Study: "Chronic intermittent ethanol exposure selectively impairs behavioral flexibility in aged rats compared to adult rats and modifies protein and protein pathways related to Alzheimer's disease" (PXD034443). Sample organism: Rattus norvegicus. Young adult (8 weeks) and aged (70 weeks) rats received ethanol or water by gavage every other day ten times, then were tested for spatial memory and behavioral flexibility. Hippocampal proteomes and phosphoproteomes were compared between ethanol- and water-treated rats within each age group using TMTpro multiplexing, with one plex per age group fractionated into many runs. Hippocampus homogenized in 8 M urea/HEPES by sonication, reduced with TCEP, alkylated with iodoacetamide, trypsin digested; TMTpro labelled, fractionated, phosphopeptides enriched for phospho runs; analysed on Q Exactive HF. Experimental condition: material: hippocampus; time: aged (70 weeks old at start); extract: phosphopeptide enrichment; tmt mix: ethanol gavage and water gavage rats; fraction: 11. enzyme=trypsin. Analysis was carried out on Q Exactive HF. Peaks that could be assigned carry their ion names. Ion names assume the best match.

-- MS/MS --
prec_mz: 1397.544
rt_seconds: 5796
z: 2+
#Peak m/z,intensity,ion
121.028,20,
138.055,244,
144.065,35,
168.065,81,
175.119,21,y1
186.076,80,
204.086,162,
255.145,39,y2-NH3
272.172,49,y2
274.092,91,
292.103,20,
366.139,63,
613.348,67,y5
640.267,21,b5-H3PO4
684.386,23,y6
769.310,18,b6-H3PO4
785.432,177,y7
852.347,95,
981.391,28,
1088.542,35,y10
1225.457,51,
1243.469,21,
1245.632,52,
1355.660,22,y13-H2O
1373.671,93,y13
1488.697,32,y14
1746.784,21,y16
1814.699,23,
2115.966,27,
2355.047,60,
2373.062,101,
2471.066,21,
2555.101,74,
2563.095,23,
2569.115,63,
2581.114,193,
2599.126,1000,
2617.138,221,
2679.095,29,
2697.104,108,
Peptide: [Acetyl]-S[Phospho]DQERET[Phospho]EEDEGVTSDTAPMLPR
Certainty: 99%
Matched intensity: 17% | Source protein: RCG31229 (Tmem278, A6IUS3) | Organism: Rattus norvegicus | Neutral mass: 2793.073 Da | Order not fixed by the main ion series: S1-T7, E11-V13, T14-D16, P19-L21